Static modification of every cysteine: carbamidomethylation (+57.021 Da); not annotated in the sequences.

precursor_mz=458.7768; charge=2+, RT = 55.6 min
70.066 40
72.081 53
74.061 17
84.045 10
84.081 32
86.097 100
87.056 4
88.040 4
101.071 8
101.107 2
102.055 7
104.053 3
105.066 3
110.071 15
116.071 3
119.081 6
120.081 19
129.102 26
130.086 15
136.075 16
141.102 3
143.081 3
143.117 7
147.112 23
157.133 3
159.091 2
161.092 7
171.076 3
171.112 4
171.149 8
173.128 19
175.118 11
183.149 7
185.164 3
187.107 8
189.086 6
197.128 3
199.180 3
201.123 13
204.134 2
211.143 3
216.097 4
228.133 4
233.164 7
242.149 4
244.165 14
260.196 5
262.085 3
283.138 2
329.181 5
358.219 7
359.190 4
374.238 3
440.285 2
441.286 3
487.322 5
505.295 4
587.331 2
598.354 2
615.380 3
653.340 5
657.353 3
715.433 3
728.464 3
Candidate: TSLQINLK
Assignment confidence: 99%
Elemental formula: C40H73N11O13 | Mass error: +0.1 ppm | Cleavages seen: 6 of 7 | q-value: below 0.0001 | Protein match: Zgc:152891 (zgc:152891, A0A671UZ76) | Position in protein: 477-484 | Order taken from the database: T1-S2
Explained peaks: a1 at 74.061, immonium Q-NH3 at 84.045, immonium K-NH3 at 84.081, immonium L/I at 86.097, immonium N at 87.056, immonium Q at 101.071, immonium K at 101.107, y1-H2O at 129.102, y1-NH3 at 130.086, y1 at 147.112, a2 at 161.092, b2-H2O at 171.076, b2 at 189.086, y4++ at 244.165, y2 at 260.196, SLQ internal at 329.181, y3 at 374.238, y4 at 487.322, y5-NH3 at 598.354, y5 at 615.380, b6 at 657.353, y6 at 728.464

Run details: Organism: Sparus aurata. Experimental condition: material: skin mucus; treatment: hypoxia. Protease used: trypsin. The instrument was Q Exactive.